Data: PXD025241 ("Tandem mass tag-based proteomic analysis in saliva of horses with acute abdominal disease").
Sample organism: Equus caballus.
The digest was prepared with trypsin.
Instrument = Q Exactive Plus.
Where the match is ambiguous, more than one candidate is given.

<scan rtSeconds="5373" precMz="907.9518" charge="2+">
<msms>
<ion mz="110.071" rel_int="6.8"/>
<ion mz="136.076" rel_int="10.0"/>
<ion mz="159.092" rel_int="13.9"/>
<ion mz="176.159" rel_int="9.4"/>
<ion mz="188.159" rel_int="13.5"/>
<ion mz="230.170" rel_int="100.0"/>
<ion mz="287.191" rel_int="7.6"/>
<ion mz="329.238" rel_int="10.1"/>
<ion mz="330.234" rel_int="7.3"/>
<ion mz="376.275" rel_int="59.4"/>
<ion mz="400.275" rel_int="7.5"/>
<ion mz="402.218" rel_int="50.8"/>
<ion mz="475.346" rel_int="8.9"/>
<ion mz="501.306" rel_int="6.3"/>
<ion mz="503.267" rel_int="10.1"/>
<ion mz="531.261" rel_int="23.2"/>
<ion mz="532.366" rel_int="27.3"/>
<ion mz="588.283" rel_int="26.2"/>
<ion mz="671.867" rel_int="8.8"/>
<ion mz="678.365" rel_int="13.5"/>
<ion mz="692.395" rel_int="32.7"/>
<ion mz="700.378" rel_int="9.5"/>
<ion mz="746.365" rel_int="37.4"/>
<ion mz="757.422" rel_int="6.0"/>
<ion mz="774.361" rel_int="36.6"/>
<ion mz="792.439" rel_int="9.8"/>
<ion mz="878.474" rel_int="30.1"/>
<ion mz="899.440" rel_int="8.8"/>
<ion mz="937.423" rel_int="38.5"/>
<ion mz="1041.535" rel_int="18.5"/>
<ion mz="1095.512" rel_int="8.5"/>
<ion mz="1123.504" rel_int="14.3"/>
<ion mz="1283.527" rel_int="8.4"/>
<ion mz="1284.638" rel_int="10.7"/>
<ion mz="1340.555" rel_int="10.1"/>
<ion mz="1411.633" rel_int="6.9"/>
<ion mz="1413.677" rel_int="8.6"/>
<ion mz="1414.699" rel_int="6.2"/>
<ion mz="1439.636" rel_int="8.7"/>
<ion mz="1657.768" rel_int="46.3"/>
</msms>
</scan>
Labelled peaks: 376.275: y1 +K[TMT6plex] | 475.346: y2 +V | 532.366: y3 +G | 692.395: y4 +C[Carbamidomethyl] | 878.474: y5 +W | 1041.535: y6 +Y | 1284.638: y8 +GW | 1413.677: y9 +E | 287.191: b1 +[TMT6plex]-G | 402.218: b2 +D | 531.261: b3 +E | 588.283: b4 +G | 774.361: b5 +W | 937.423: b6 +Y | 1123.504: b7 +W | 1283.527: b8 +C[Carbamidomethyl] | 1340.555: b9 +G | 1439.636: b10 +V | 503.267: a3 | 746.365: a5 | 1095.512: a7 | 1411.633: a10 | 899.440: precursor-17^2 | 136.076: imm(Y) | 159.092: imm(W) | 230.170: cleaved tag
Best match: [TMT6plex]-GDEGWYWC[Carbamidomethyl]GVK[TMT6plex]
Confidence: almost certain, 99%
Modifications: a TMT 6/10/11-plex tag on the N-terminus, carbamidomethylation on C8 and a TMT 6/10/11-plex tag on K11 | Elemental formula: C78[13C]8H121N17[15N]2O22S | Precursor error: +1.5 ppm | Bonds covered: 10 of 10 | Organism: Equus caballus | Observed mass: 1813.889 Da | Residues whose order the peaks leave open: none